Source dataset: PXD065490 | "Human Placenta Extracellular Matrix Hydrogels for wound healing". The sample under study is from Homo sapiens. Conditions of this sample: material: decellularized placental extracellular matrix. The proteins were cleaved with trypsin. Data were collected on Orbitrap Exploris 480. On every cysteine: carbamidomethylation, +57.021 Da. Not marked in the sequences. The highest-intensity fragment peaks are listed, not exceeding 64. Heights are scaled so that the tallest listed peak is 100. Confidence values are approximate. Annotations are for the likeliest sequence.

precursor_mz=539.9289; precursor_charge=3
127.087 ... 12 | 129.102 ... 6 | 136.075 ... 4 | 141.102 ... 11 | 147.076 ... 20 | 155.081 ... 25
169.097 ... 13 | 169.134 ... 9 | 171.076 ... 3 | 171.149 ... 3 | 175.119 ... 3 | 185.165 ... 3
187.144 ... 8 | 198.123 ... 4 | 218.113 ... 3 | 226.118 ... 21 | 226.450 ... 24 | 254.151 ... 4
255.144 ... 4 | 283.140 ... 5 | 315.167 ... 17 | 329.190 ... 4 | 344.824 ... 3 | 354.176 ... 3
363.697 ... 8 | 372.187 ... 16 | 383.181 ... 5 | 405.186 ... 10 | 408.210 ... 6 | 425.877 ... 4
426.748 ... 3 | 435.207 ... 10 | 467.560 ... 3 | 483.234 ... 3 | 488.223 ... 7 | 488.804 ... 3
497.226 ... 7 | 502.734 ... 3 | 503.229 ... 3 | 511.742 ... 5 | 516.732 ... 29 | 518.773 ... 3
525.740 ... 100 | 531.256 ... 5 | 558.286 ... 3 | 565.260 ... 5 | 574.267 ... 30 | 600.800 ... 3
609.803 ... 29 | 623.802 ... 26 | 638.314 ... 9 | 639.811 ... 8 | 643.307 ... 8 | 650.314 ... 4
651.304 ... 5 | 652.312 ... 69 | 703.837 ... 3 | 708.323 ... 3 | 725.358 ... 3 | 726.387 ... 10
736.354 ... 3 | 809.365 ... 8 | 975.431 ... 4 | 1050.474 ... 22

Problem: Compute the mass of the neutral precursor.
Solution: 1616.765 Da, i.e. (m/z − 1.00728) × 3.

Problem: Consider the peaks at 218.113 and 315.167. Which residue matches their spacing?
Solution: A residue mass of 97.053, that of proline (P), matches the observed gap of 97.054.

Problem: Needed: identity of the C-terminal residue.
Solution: Alanine (A).

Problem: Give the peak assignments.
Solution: 525.74 b11^2; 652.31 b14^2; 574.27 b12^2; 516.73 b11-H2O^2; 623.80 b13^2; 155.08 internal-GP; 1050.47 b11; 226.12 internal-GPA; 147.08 y2; 315.17 y4; 372.19 y5; 169.10 internal-PA; 127.09 internal-GP-CO; 141.10 internal-PA-CO; 405.19 b8^2; 809.37 b8; 643.31 b14-H2O^2; 497.23 b10^2; 488.22 b10-H2O^2; 565.26 b12-H2O^2; 283.14 internal-GPAG; 651.30 b6; 254.15 internal-GPV; 975.43 b10-H2O; 703.84 y16-NH3^2; 218.11 y3; 736.35 b16^2

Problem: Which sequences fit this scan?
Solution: HGNRGETGPSGPVGPAGA [very strong, 99%]

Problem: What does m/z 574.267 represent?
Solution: The identity of the m/z 574.267 peak is b12^2: the first 12 residues (HGNRGETGPSGP), charge 2+.

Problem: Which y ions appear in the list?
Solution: y2, y3, y4 and y5.

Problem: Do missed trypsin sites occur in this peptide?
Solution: 1, namely after R4.